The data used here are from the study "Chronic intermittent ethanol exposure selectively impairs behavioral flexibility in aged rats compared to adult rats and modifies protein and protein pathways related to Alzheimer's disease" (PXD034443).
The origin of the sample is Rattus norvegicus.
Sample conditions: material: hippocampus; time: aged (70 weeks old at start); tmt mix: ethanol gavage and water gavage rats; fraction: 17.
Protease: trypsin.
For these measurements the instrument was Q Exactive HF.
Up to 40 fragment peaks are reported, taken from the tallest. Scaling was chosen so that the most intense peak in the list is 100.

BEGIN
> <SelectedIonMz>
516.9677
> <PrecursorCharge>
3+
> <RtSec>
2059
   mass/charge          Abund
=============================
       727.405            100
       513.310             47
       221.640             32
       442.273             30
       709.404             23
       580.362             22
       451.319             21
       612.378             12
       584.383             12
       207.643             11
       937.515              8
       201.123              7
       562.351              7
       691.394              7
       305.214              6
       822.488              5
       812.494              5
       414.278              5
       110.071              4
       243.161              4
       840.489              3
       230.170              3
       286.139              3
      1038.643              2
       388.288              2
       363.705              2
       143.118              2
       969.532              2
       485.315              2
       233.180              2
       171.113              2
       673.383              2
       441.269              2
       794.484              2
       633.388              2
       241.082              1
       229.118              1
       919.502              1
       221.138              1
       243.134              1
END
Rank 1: (tmtpro)-HAVDIEEK(tmtpro) [confident]
Modifications: a TMTpro tag on the N-terminus and a TMTpro tag on K8
Backbone bonds with an ion: 7 of 7
From protein: Septin-4 (Septin4, A0A096MJN4)
Residues the ladder does not order: none
Assignments:
mz,ion
110.07,immonium H
143.12,int(AV-CO)
171.11,int(AV)
201.12,int(DI-CO)
221.64,b1^2
229.12,int(DI)
243.13,int(IE)
286.14,int(AVD)
305.21,intact tag
414.28,a1
442.27,b1
451.32,y1
485.32,a2
513.31,b2
562.35,y2-H2O
580.36,y2
584.38,a3
612.38,b3
691.39,y3-H2O
709.40,y3
727.41,b4
812.49,a5
822.49,y4
840.49,b5
919.50,y5-H2O
937.52,y5
969.53,b6